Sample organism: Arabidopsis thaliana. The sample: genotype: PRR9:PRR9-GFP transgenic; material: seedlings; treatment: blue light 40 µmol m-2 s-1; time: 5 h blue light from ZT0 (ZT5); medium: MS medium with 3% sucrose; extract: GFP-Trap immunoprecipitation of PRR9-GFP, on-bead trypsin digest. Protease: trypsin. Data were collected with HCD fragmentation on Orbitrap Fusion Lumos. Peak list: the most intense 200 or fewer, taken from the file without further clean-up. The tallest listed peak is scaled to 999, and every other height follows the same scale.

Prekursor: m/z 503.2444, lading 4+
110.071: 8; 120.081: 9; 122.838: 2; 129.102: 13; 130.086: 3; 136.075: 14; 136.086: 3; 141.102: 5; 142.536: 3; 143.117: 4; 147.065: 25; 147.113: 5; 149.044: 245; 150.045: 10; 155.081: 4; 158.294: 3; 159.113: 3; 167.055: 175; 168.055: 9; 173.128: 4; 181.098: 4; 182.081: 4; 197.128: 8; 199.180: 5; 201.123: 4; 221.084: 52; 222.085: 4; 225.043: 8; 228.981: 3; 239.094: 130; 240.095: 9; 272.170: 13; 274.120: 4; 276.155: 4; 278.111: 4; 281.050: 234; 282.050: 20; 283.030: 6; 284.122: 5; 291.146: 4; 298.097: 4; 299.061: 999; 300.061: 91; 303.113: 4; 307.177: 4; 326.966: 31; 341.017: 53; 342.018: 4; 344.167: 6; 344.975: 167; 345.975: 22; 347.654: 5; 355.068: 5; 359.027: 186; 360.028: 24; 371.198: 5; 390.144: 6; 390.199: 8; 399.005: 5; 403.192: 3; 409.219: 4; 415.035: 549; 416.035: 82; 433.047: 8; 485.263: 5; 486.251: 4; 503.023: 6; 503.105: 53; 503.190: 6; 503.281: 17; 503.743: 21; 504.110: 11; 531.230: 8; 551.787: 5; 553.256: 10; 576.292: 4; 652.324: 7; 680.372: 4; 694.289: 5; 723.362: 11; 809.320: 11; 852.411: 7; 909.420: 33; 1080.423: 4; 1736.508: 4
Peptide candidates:
1. KYFHQLIDGVDYC(+57.02)HSK [0.60]
Peak assignments: y1 at 147.113, y3 at 371.198, y4 at 531.230, y5 at 694.289, y5(2+) at 347.654, y6 at 809.320, y9 at 1080.423, b4 at 576.292, b6(2+) at 409.219, b9(2+) at 551.787, y1-H2O at 129.102, y1-NH3 at 130.086, b5-NH3(2+) at 344.167, immonium H at 110.071, immonium F at 120.081, immonium Y at 136.075